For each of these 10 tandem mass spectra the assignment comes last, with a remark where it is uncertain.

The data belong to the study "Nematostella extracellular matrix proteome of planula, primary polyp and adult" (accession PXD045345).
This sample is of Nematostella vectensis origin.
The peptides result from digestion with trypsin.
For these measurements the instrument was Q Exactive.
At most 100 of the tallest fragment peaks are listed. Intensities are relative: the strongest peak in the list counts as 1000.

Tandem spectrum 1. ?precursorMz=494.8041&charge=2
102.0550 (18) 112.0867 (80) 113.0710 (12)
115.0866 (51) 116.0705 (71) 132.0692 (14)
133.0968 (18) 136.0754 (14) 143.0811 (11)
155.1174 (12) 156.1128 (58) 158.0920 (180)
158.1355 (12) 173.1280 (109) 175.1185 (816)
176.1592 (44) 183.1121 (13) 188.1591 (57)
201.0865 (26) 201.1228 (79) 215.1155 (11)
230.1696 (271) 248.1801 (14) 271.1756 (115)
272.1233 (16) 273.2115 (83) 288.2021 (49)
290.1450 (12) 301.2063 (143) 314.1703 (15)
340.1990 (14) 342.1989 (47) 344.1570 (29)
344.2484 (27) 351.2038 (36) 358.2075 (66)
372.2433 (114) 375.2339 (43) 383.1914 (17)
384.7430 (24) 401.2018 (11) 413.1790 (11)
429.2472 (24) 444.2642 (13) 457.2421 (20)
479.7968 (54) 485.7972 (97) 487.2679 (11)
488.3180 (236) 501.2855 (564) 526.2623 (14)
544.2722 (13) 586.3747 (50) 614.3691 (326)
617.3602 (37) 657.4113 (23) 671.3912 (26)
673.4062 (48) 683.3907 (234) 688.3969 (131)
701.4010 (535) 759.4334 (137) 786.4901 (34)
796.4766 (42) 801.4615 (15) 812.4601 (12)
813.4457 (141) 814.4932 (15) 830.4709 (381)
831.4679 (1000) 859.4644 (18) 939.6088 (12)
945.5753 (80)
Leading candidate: [TMT6plex]-AAELSIR (weak)
Ion assignments: 175.1185 -> y1, 501.2855 -> b3, 701.4010 -> b5, 614.3691 -> b4, 230.1696 -> whole tag, 488.3180 -> y4, 683.3907 -> b5-H2O, 158.0920 -> y1-NH3, 301.2063 -> b1, 688.3969 -> y6, 271.1756 -> y2-NH3, 372.2433 -> b2, 173.1280 -> int LS-CO, 485.7972 -> prec-H2O 2+, 273.2115 -> a1, 112.0867 -> Imm-R-NH3, 201.1228 -> int LS, 358.2075 -> y3-NH3, 586.3747 -> a4, 288.2021 -> y2, 673.4062 -> a5, 375.2339 -> y3, 796.4766 -> b6-H2O, 617.3602 -> y5, 344.2484 -> a2, 201.0865 -> int AE, 102.0550 -> Imm-E, 314.1703 -> int AEL, 183.1121 -> int LS-H2O, 401.2018 -> int AELS

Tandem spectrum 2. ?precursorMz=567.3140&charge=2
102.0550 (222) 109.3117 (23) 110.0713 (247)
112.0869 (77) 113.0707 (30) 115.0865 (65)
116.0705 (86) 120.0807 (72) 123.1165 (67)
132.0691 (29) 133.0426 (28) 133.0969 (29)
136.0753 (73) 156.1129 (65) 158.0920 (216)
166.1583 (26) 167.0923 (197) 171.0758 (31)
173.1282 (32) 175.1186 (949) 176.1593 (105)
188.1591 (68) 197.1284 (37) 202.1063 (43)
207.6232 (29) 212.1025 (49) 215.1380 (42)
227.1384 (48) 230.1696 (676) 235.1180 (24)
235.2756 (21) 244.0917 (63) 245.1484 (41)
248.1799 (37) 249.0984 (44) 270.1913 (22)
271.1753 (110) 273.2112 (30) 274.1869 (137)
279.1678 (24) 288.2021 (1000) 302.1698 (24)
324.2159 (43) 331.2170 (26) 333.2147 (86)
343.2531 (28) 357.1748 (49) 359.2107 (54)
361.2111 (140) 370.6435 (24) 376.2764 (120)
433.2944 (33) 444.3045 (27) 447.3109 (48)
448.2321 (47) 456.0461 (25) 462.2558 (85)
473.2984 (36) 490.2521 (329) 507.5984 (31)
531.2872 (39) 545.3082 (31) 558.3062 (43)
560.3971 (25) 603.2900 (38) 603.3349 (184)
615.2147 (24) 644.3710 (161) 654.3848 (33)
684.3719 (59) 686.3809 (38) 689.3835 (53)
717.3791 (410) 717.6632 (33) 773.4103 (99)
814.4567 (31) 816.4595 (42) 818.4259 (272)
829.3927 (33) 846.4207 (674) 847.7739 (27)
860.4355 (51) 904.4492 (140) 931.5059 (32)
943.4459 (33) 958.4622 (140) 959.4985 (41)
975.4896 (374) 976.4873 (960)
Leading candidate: [TMT6plex]-MELNEIR (moderate)
Ion assignments: 288.2021 -> y2, 175.1186 -> y1, 230.1696 -> whole tag, 846.4207 -> b5, 717.3791 -> b4, 490.2521 -> b2, 818.4259 -> a5, 102.0550 -> Imm-E, 158.0920 -> y1-NH3, 603.3349 -> b3, 644.3710 -> y5, 361.2111 -> b1, 271.1753 -> y2-NH3, 773.4103 -> y6, 333.2147 -> a1, 462.2558 -> a2, 112.0869 -> Imm-R-NH3, 244.0917 -> int NE, 689.3835 -> a4, 357.1748 -> int ELN, 558.3062 -> prec-H2O 2+, 959.4985 -> b6, 531.2872 -> y4, 829.3927 -> b5-NH3, 931.5059 -> a6, 270.1913 -> y2-H2O

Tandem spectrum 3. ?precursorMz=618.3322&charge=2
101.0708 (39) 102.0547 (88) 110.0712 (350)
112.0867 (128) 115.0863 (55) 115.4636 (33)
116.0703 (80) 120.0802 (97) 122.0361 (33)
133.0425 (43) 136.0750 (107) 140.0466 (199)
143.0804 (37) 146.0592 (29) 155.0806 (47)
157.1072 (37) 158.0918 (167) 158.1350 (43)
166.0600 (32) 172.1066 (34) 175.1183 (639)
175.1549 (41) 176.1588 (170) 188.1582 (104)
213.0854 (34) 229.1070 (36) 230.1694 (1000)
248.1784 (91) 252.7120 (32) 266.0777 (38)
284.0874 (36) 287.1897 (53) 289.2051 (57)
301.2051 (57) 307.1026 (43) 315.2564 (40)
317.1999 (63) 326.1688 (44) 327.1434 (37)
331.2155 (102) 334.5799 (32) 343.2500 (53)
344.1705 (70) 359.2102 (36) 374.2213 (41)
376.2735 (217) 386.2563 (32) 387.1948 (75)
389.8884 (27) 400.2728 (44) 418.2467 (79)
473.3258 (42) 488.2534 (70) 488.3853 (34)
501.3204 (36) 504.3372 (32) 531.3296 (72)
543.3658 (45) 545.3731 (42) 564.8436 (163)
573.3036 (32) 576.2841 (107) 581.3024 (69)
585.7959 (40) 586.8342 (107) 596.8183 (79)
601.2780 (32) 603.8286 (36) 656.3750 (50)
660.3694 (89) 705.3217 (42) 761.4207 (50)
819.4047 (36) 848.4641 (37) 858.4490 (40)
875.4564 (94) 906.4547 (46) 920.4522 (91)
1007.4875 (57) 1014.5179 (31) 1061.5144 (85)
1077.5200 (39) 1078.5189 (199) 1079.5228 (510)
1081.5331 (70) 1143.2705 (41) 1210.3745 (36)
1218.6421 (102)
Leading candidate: [TMT6plex]-STIETNWR (strong)
Modified residues: a TMT 6/10/11-plex tag on the N-terminus
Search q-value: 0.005
Ion assignments: 230.1694 -> whole tag, 175.1183 -> y1, 158.0918 -> y1-NH3, 112.0867 -> Imm-R-NH3, 576.2841 -> y4, 875.4564 -> b6, 660.3694 -> b4, 102.0547 -> Imm-E, 418.2467 -> b2, 531.3296 -> b3, 344.1705 -> y2-NH3, 317.1999 -> b1, 289.2051 -> a1, 761.4207 -> b5, 705.3217 -> y5, 157.1072 -> y1-H2O

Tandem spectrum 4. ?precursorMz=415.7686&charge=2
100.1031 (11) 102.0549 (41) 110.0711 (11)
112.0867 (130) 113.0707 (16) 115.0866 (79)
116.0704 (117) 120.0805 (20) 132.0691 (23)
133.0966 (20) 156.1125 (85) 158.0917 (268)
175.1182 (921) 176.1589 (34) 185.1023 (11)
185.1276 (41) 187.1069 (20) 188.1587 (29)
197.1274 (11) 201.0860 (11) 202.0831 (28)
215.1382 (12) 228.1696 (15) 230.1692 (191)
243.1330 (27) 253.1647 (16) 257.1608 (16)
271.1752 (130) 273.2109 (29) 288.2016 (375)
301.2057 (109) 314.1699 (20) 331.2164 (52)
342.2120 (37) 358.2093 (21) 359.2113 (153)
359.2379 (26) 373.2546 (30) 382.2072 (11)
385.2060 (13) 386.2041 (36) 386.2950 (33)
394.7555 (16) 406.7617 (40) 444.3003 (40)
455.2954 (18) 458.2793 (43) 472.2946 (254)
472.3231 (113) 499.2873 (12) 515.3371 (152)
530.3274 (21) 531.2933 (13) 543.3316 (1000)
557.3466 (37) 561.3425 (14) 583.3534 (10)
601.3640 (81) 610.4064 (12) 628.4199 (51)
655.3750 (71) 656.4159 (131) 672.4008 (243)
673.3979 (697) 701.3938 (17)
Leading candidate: no confident match

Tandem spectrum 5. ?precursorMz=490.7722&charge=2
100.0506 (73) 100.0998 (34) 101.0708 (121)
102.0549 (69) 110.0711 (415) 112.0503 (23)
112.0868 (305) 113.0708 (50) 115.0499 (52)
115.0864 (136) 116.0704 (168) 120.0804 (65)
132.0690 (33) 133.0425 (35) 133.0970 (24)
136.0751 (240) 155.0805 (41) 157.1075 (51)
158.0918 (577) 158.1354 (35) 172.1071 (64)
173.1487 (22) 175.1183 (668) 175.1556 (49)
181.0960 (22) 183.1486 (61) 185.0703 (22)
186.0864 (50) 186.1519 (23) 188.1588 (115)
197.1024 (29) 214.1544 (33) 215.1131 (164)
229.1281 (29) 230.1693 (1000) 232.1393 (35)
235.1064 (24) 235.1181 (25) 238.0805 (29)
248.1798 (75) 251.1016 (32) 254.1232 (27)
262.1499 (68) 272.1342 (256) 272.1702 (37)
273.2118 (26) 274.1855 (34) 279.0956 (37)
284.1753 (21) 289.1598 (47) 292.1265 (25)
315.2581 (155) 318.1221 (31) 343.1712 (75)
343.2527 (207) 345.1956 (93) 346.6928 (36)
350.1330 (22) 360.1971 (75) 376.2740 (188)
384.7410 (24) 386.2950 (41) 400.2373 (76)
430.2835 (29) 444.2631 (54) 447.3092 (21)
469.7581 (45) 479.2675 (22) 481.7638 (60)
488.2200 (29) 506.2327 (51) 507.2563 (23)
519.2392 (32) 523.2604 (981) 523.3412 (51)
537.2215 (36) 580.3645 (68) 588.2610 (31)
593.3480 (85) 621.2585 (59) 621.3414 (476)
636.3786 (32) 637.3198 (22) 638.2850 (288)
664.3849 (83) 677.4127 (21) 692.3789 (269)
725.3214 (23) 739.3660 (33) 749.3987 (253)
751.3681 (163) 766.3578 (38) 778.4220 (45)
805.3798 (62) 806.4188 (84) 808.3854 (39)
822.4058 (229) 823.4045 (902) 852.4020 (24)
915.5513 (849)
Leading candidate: [TMT6plex]-LDYAGGR (strong)
Modified residues: a TMT 6/10/11-plex tag on the N-terminus
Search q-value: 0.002
Ion assignments: 230.1693 -> whole tag, 523.2604 -> y5, 175.1183 -> y1, 158.0918 -> y1-NH3, 621.3414 -> b3, 112.0868 -> Imm-R-NH3, 638.2850 -> y6, 692.3789 -> b4, 272.1342 -> y3-NH3, 749.3987 -> b5, 136.0751 -> Imm-Y, 343.2527 -> b1, 215.1131 -> y2-NH3, 315.2581 -> a1, 593.3480 -> a3, 806.4188 -> b6, 664.3849 -> a4, 360.1971 -> y4, 343.1712 -> y4-NH3, 481.7638 -> prec-H2O 2+, 621.2585 -> y6-NH3, 115.0499 -> int GG, 506.2327 -> y5-NH3, 157.1075 -> y1-H2O, 186.0864 -> int AGG, 289.1598 -> y3, 778.4220 -> a6, 279.0956 -> int DY, 232.1393 -> y2, 251.1016 -> int DY-CO, 430.2835 -> a2, 292.1265 -> int YAG, 235.1064 -> int YA, 350.1330 -> int DYA

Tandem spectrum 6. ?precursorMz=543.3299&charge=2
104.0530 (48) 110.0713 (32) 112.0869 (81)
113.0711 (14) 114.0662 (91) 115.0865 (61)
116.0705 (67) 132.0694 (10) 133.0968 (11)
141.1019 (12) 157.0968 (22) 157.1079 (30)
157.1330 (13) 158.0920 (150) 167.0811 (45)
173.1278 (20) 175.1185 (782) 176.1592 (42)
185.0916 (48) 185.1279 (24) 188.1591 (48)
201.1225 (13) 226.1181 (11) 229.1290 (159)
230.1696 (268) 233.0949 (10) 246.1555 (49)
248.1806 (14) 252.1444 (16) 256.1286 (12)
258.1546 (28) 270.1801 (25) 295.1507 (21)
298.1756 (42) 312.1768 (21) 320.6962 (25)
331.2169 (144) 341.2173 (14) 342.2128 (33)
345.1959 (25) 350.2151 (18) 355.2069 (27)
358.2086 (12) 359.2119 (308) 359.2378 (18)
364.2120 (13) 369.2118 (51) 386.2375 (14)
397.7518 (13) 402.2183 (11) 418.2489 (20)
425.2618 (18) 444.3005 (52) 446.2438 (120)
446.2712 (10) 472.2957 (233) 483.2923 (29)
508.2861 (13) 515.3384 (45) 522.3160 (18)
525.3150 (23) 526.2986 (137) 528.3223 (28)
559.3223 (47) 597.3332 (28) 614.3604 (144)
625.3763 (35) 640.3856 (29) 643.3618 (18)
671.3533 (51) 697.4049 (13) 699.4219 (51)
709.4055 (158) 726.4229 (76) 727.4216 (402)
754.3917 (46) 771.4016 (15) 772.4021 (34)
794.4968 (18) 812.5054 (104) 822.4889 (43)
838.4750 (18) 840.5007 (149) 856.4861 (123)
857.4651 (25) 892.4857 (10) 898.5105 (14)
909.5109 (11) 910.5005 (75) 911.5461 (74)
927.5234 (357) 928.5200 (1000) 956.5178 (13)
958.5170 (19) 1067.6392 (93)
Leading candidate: [TMT6plex]-ELAPSIAR (strong)
Modified residues: a TMT 6/10/11-plex tag on the N-terminus
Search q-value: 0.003
Ion assignments: 175.1185 -> y1, 727.4216 -> b5, 359.2119 -> b1, 230.1696 -> whole tag, 472.2957 -> b2, 229.1290 -> y2-NH3, 709.4055 -> b5-H2O, 158.0920 -> y1-NH3, 840.5007 -> b6, 614.3604 -> y6, 331.2169 -> a1, 526.2986 -> y5-NH3, 812.5054 -> a6, 112.0869 -> Imm-R-NH3, 911.5461 -> b7, 444.3005 -> a2, 369.2118 -> int LAPS, 699.4219 -> a5, 246.1555 -> y2, 185.0916 -> int PS, 515.3384 -> a3, 167.0811 -> int PS-H2O, 822.4889 -> b6-H2O, 298.1756 -> int PSI, 342.2128 -> y3-NH3, 157.1079 -> y1-H2O, 640.3856 -> b4, 597.3332 -> y6-NH3, 185.1279 -> int LA, 157.0968 -> int PS-CO, 173.1278 -> int SI-CO, 359.2378 -> y3, 157.1330 -> int LA-CO, 201.1225 -> int SI, 256.1286 -> int APS, 446.2712 -> y4

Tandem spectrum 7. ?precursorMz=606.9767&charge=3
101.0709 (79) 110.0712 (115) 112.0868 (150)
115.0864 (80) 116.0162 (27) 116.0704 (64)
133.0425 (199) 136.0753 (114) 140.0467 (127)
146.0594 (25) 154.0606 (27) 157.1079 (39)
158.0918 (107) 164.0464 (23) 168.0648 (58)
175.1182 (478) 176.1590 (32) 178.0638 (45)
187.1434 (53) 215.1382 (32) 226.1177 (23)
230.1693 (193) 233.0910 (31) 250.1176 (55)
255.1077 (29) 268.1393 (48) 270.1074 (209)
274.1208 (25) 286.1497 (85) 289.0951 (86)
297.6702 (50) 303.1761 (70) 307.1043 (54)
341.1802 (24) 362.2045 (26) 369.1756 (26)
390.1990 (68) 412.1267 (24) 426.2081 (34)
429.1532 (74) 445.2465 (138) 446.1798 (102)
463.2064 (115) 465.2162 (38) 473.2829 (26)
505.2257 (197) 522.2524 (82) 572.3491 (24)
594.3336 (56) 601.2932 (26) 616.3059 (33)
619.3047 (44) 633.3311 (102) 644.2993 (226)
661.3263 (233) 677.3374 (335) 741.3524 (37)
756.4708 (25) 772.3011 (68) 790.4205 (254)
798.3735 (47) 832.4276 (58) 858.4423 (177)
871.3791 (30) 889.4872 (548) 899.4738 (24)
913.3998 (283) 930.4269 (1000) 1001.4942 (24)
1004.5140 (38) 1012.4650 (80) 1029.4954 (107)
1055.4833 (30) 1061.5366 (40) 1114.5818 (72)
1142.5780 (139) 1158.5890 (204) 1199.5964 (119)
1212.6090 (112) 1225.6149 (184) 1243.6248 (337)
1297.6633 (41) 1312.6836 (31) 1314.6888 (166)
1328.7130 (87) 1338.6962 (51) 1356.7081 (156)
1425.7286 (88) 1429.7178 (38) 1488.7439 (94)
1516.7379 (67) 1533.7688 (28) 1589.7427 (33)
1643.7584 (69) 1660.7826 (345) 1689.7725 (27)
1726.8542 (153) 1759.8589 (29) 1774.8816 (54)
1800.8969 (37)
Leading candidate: unknown

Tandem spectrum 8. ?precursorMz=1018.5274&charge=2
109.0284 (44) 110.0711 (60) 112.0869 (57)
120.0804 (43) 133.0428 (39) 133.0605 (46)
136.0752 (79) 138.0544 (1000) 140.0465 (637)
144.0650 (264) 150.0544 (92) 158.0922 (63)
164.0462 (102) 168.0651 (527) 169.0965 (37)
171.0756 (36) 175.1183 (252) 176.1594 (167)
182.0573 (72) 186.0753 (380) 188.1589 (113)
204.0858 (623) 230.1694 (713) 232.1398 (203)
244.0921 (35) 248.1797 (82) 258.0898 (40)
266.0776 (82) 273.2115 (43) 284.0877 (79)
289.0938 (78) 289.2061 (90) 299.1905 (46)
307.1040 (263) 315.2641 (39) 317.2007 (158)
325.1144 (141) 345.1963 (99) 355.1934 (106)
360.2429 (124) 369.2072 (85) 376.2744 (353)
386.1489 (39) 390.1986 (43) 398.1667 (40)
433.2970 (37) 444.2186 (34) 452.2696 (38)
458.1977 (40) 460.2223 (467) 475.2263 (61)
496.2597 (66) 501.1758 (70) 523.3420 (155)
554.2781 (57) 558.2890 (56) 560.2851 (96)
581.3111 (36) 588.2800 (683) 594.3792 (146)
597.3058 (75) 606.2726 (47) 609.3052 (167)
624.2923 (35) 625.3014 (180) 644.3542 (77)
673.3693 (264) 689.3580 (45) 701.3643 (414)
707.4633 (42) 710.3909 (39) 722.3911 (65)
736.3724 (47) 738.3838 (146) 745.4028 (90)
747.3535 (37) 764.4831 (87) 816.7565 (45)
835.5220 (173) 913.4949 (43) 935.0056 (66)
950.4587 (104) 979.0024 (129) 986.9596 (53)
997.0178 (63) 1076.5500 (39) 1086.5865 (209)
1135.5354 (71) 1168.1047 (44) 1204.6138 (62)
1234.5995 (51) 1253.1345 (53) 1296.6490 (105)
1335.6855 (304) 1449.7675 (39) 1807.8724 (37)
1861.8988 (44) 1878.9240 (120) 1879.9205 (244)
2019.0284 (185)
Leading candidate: [TMT6plex]-DDQIPC[Carbamidomethyl]QDAGLAFK[TMT6plex] (very strong)
Modified residues: a TMT 6/10/11-plex tag on the N-terminus, carbamidomethylation on C6 and a TMT 6/10/11-plex tag on K14
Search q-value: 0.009
Ion assignments: 230.1694 -> whole tag, 588.2800 -> b3, 460.2223 -> b2, 701.3643 -> b4, 376.2744 -> y1, 1335.6855 -> y10, 673.3693 -> a4, 835.5220 -> y6, 317.2007 -> a1, 523.3420 -> y2, 594.3792 -> y3, 345.1963 -> b1, 560.2851 -> a3, 764.4831 -> y5, 501.1758 -> int PC[Carbamidomethyl]QD, 120.0804 -> Imm-F, 707.4633 -> y4, 133.0428 -> Imm-C(cam), 386.1489 -> int PC[Carbamidomethyl]Q, 244.0921 -> int DAG

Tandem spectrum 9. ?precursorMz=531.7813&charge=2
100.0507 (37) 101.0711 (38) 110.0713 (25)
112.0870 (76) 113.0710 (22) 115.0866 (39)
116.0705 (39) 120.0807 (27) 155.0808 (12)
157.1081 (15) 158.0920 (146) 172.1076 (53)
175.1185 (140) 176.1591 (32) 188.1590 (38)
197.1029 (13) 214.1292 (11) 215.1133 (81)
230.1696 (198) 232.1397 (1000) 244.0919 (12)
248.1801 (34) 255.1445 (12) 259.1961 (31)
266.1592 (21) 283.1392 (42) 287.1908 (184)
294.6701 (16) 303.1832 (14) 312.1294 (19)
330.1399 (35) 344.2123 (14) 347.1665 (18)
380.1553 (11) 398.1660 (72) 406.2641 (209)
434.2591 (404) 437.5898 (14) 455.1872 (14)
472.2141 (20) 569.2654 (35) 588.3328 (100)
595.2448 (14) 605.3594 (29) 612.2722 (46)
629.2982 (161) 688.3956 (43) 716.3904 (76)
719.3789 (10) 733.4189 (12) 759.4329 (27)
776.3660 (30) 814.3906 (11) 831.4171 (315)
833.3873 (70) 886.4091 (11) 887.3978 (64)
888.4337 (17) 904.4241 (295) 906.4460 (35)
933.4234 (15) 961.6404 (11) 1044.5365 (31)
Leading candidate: [TMT6plex]-GFPGQDGR (strong)
Modified residues: a TMT 6/10/11-plex tag on the N-terminus
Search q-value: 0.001
Ion assignments: 232.1397 -> y2, 434.2591 -> b2, 831.4171 -> b6, 406.2641 -> a2, 230.1696 -> whole tag, 287.1908 -> b1, 629.2982 -> y6, 158.0920 -> y1-NH3, 175.1185 -> y1, 588.3328 -> b4, 215.1133 -> y2-NH3, 112.0870 -> Imm-R-NH3, 716.3904 -> b5, 398.1660 -> int PGQD, 612.2722 -> y6-NH3, 688.3956 -> a5, 283.1392 -> int PGQ, 101.0711 -> Imm-Q, 330.1399 -> y3-NH3, 259.1961 -> a1, 776.3660 -> y7, 120.0807 -> Imm-F, 347.1665 -> y3, 888.4337 -> b7, 157.1081 -> y1-H2O, 455.1872 -> int PGQDG, 155.0808 -> int PG, 244.0919 -> int QD, 214.1292 -> y2-H2O, 814.3906 -> b6-NH3

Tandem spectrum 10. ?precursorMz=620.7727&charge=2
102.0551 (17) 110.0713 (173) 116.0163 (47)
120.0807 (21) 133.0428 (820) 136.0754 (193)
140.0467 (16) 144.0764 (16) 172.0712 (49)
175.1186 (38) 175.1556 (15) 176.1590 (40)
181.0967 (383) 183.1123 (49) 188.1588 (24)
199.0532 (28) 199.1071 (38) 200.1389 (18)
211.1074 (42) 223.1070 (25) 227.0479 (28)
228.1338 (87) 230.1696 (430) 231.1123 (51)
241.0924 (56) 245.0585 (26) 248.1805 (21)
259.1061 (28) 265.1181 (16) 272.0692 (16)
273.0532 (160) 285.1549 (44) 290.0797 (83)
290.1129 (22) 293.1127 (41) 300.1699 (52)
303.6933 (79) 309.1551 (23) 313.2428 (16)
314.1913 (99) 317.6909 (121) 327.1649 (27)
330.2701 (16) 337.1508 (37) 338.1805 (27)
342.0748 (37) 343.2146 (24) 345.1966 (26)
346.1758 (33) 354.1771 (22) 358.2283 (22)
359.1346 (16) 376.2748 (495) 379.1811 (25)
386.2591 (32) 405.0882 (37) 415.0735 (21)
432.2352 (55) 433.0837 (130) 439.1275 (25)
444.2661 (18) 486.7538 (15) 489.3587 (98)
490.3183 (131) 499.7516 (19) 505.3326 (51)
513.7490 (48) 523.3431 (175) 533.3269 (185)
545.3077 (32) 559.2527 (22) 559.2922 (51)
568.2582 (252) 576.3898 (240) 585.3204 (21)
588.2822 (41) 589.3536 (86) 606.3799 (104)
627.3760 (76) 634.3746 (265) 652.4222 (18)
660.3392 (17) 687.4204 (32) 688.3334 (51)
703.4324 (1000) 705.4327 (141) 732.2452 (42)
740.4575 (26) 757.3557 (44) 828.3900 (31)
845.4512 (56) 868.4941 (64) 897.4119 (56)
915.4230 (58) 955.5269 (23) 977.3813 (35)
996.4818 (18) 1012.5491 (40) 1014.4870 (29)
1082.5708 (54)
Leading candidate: unknown